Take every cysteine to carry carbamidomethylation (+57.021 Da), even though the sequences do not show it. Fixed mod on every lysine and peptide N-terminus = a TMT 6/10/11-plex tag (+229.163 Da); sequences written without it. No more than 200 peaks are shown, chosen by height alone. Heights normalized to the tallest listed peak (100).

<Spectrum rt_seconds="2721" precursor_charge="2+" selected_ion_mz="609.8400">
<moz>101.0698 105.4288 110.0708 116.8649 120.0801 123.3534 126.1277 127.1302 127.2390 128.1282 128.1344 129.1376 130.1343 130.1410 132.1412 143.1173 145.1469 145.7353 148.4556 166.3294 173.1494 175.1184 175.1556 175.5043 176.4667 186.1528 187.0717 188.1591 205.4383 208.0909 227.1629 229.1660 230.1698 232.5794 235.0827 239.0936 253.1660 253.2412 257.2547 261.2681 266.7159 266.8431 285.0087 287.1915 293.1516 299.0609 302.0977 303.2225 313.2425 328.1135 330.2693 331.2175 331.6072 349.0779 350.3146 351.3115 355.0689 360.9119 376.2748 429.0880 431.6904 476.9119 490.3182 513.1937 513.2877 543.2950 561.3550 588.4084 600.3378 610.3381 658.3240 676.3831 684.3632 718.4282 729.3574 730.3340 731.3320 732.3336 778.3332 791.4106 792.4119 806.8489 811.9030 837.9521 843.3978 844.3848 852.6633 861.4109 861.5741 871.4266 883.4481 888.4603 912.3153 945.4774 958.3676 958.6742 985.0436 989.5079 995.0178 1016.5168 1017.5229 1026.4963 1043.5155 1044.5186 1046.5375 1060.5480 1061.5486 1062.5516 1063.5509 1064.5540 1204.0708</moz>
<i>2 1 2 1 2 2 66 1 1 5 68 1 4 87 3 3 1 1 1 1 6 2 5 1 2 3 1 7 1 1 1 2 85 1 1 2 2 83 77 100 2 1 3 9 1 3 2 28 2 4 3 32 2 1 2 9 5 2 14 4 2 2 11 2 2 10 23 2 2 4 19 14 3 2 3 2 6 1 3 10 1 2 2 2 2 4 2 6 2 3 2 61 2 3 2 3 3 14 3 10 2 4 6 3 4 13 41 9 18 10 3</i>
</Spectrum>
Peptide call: TPDDANK
Estimated confidence: confident, 99%
Modified residues: only the fixed ones | Formula: C46[13C]8H89N11[15N]2O18 | Calculated mass: 1217.6658 Da | Precursor mass error: -0.3 ppm | Bonds covered: 6 of 6 | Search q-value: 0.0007 | Observed mass: 1217.665 Da | Order taken from the database: none
Annotation: 376.2748 is y1, 490.3182 is y2, 561.3550 is y3, 676.3831 is y4, 791.4106 is y5, 888.4603 is y6, 331.2175 is b1, 543.2950 is b3, 658.3240 is b4, 729.3574 is b5, 843.3978 is b6, 871.4266 is y6-17, 303.2225 is a1, 302.0977 is DDA internal, 328.1135 is PDD internal, 513.1937 is PDDAN internal, 230.1698 is intact tag, 126.1277 is reporter ion, 127.1302 is reporter ion, 128.1282 is reporter ion, 128.1344 is reporter ion, 129.1376 is reporter ion, 130.1343 is reporter ion, 130.1410 is reporter ion, 792.4119 is y5 M+1

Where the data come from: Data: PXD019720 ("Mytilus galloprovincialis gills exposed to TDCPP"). The specimen is from Mytilus galloprovincialis. Conditions of this sample: run type: fraction series; material: gills; mixed conditions: control, solvent control (acetone) and TDCPP 10 µg/L at 7 and 28 days; extract: high pH reversed-phase peptide fraction; fraction: fraction 1. The protease used was trypsin. Data were collected on LTQ Orbitrap Elite.